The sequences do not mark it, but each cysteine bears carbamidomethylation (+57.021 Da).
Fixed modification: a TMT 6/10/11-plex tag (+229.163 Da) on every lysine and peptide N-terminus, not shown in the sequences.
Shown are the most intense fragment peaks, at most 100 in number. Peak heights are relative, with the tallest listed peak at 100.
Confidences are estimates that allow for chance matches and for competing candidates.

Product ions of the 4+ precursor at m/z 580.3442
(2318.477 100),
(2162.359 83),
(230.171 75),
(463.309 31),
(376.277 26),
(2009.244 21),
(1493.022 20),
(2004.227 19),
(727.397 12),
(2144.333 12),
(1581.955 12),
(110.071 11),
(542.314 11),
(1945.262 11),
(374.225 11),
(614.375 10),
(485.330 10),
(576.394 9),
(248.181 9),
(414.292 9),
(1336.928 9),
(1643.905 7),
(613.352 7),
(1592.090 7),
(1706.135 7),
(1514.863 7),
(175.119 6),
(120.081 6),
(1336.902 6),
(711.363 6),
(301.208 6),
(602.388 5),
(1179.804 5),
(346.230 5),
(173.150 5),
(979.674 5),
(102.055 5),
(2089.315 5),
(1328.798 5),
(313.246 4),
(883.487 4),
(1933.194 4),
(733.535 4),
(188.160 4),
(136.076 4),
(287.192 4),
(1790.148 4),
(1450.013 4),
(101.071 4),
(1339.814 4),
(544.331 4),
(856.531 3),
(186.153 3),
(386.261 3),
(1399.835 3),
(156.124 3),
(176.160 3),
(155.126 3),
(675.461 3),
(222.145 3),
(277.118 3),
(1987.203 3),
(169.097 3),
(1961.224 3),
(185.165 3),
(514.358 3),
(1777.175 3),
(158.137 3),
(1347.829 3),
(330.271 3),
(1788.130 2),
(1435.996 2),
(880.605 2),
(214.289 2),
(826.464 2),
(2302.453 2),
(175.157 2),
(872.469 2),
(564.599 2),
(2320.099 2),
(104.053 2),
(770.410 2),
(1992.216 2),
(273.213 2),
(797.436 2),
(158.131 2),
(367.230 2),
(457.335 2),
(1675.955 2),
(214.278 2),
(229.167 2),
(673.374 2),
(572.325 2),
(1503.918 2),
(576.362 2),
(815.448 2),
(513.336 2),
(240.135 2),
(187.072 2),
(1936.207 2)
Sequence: ALAENSGVKAN[Deamidated]EVISK (secure)
Elemental formula: C93[13C]12H179N22[15N]3O32
Error: +0.7 ppm
Intensity explained: 28%
Bonds covered: 14 of 15
Neutral mass: 2317.348 Da
Fragment annotation:
m/z 102.055: imm(E)
m/z 230.171: whole tag
m/z 273.213: a_1
m/z 301.208: b_1
m/z 376.277: y_1
m/z 414.292: b_2
m/z 457.335: a_3
m/z 463.309: y_2
m/z 485.330: b_3
m/z 576.394: y_3
m/z 614.375: b_4
m/z 675.461: y_4
m/z 797.436: b_6-H2O
m/z 815.448: b_6
m/z 872.469: b_7
m/z 1328.798: b_9
m/z 1347.829: y_8
m/z 1399.835: b_10
m/z 1503.918: y_10
m/z 1514.863: b_11
m/z 1643.905: b_12

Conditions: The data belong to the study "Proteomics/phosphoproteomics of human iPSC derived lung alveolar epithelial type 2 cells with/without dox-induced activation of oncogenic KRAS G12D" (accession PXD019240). Organism(s): Homo sapiens. Protease: trypsin. Analysis was carried out on Q Exactive HF-X. The peak lists were processed by MaxQuant, which moves fragments of known charge to their 1+ m/z.